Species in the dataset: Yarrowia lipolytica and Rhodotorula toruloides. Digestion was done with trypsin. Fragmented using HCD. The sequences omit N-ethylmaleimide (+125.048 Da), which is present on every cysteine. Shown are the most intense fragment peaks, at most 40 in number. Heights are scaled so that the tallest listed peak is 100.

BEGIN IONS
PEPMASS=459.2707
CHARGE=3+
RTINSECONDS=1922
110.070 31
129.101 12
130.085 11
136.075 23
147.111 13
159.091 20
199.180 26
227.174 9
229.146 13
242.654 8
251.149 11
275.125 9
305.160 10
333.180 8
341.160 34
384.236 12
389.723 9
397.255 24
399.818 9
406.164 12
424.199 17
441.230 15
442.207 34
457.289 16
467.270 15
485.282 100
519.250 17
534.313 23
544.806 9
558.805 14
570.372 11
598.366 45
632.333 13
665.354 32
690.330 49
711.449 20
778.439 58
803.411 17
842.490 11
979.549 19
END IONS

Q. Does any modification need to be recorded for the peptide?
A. Modifications to report: none.

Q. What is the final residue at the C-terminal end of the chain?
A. K = lysine.

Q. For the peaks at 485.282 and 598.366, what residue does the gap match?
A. Subtraction gives 113.084, which matches the residue mass of leucine or isoleucine (L/I) (113.084).

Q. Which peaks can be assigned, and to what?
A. 147.111 [y1 +K], 397.255 [y3 +HI], 534.313 [y4 +H], 665.354 [y5 +M], 333.180 [y5++], 778.439 [y6 +L], 389.723 [y6++], 384.236 [b3 +RLN], 485.282 [b4 +T], 598.366 [b5 +I], 711.449 [b6 +L], 842.490 [b7 +M], 979.549 [b8 +H], 558.805 [b9++ +H], 129.101 [y1-H2O], 130.085 [y1-NH3], 544.806 [y9-H2O++], 467.270 [b4-H2O], 457.289 [a4], 570.372 [a5], 199.180 [internal-IL-CO], 227.174 [internal-IL], 251.149 [internal-HI], 275.125 [internal-HH], 406.164 [internal-MHH], 519.250 [internal-LMHH], 110.070 [H immonium]

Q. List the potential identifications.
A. RLNTILMHHIK
Match confidence: high, 99%

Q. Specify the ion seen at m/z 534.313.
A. Ion y4 is the peak at m/z 534.313: the last 4 residues (HHIK), charge 1+.